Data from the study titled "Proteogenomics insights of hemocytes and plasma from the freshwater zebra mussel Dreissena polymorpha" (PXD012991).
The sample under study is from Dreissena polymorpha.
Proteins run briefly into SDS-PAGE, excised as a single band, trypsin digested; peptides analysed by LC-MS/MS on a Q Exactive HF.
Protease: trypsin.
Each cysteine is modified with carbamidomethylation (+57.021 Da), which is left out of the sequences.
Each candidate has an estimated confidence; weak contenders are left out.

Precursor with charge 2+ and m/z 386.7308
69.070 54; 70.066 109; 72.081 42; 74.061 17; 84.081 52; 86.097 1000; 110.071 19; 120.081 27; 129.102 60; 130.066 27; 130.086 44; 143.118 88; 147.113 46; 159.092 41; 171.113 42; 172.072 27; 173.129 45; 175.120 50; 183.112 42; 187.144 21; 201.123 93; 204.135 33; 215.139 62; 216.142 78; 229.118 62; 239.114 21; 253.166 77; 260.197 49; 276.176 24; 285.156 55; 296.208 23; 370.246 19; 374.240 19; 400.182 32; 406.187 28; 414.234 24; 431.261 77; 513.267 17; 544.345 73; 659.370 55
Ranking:
1. IDIGNIK (confidence 98%)
Modifications: none
Cleavages seen: 6 of 6
Source protein: Fibrinogen C-terminal domain-containing protein (DPMN_088354, A0A9D4QXT2)
Organism: Dreissena polymorpha
Precursor neutral mass: 771.447 Da
Fragment annotation:
- imm. L/I, 86.097
- a2, 201.123
- internal IG-CO, 143.118
- y4, 431.261
- y5, 544.345
- b2, 229.118
- y1-H2O, 129.102
- internal IGN, 285.156
- y6, 659.370
- imm. K-NH3, 84.081
- y2, 260.197
- y1, 147.113
- y1-NH3, 130.086
- internal IG, 171.113
- internal DIGN, 400.182
- internal GN, 172.072
- y4-NH3, 414.234
- y3, 374.240
- b5, 513.267